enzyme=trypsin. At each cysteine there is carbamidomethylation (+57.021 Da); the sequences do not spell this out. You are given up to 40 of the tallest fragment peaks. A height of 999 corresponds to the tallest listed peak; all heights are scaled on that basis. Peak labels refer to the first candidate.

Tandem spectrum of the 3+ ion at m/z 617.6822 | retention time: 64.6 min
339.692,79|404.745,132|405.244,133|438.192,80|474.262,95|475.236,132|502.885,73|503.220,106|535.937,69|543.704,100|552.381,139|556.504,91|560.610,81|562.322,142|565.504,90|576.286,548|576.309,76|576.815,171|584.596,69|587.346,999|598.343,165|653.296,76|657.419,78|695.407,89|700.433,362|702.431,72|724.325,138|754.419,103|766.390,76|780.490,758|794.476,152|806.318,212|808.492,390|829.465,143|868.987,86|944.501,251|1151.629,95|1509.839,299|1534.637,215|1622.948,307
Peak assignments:
474.262: y_4
587.346: y_5 +I
700.433: y_6 +I
829.465: y_7 +E
944.501: y_8 +D
1509.839: y_13
1622.948: y_14 +L
598.343: b_5
695.407: b_6 +P
808.492: b_7 +I
404.745: b_7++
1151.629: b_10 +VDE
576.309: b_10++
339.692: b_6-NH3++
780.490: a_7
405.244: b_7++ isotope
Shortlist:
#1 VELKQPIVDEIINNVK - secure, 99%
Formula: C83H143N21O26
Calculated mass: 1850.0513 Da
Error: -14.3 ppm
Explained intensity: 59%
Residues the ladder does not order: V1-E2, K4-Q5, N13-K16